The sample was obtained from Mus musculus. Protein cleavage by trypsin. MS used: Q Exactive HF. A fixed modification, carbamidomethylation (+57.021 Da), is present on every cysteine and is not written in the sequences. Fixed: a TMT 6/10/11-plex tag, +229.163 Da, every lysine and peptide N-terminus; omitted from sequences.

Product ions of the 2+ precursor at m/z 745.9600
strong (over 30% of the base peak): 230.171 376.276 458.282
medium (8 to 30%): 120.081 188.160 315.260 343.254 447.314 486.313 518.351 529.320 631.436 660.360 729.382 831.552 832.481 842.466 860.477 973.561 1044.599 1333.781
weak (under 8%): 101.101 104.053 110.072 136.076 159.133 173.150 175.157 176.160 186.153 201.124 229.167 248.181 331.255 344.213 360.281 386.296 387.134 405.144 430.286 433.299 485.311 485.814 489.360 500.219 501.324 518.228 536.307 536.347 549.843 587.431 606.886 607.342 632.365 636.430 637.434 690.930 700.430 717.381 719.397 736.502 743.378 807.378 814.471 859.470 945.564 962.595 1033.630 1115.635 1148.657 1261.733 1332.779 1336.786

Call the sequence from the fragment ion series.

A precursor at m/z 745.9600 with charge 2+ means a neutral mass of 1489.905 Da.

y ions: C-terminus first, starting mass water plus a proton (19.018):
y1 376.276: +357.258 = K(+229.16)
y2 447.314: +71.038 = A
y3 518.351: +71.037 = A
y4 631.436: +113.085 = L/I
y6 831.552: +200.116 = a gap that may be L/I + S, or T + V (this step gives no order)
y7 962.595: +131.043 = M
y8 1033.630: +71.035 = A
y9 1148.657: +115.027 = D
Between the last y ion and the whole peptide (MH+): 342.26 = L/I with the terminal +229.16

The b ions, taken from the N-terminus, build up from a proton (1.007):
b1 343.254: +342.247 = L/I with the terminal +229.16
b2 458.282: +115.028 = D
b3 529.320: +71.038 = A
b4 660.360: +131.040 = M
b6 860.477: +200.117 = a gap that may be L/I + S, or T + V (this step gives no order)
b7 973.561: +113.084 = L/I
b8 1044.599: +71.038 = A
b9 1115.635: +71.036 = A
From the last b ion up to MH+ less water: 357.27 = K(+229.16)

Partial sequence: LDAM(200.117 Da)LAAK. L = Leu or Ile.

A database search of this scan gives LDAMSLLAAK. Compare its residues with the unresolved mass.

SL accounts for the 200.117 gap (calc. 200.116).
Peptide mass: 1489.894 Da (calculated).

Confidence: 99%
Labelled peaks: 104.053: immonium M, 201.124: int. SL, 230.171: tag ion, 315.260: a1, 343.254: b1, 376.276: y1, 405.144: int. DAMS, 430.286: a2, 447.314: y2, 458.282: b2, 501.324: a3, 518.351: y3, 529.320: b3, 631.436: y4, 632.365: a4, 660.360: b4, 729.382: b5-H2O, 831.552: y6, 832.481: a6, 842.466: b6-H2O, 860.477: b6, 945.564: y7-NH3, 962.595: y7, 973.561: b7, 1033.630: y8, 1044.599: b8, 1115.635: b9, 1148.657: y9